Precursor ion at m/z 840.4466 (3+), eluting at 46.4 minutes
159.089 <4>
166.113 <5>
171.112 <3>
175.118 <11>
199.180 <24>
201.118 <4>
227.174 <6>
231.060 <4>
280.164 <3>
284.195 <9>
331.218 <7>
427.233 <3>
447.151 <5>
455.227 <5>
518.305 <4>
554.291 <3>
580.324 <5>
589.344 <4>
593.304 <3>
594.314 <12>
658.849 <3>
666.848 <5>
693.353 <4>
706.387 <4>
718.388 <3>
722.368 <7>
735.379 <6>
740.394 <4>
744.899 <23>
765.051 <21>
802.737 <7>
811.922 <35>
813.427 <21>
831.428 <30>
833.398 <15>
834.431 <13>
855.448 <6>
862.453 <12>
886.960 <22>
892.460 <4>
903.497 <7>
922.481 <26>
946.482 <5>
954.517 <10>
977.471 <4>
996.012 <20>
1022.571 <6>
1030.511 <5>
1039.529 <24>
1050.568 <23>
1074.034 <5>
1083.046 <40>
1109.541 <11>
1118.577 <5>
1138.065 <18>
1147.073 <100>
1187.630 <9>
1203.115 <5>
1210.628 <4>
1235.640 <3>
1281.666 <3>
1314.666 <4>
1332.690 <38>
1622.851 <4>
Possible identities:
- LIGASSFAFHPTLEWIFVGDRR 99%
Mods: none | Elemental formula: C119H175N31O30 | Monoisotopic mass: 2518.3121 Da | Matched intensity: 54% | Backbone bonds with an ion: 11 of 21 | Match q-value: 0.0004 | Order not fixed by the main ion series: P11-D20
Peak annotations: 175.118 = y1, 331.218 = y2, 166.113 = y2^2, 744.899 = y12^2, 813.427 = y13^2, 886.960 = y14^2, 922.481 = y15^2, 996.012 = y16^2, 1039.529 = y17^2, 1083.046 = y18^2, 1147.073 = y20^2, 765.051 = y20^3, 227.174 = b2, 284.195 = b3, 1074.034 = y18-18^2, 1138.065 = y20-18^2, 199.180 = a2, 834.431 = p-18^3, 171.112 = internal IG, 740.394 = internal PTLEWI, 159.089 = W immonium

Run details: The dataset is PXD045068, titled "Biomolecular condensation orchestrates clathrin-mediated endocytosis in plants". Species sampled: Arabidopsis thaliana. The protease used was trypsin. Data were collected on Q Exactive.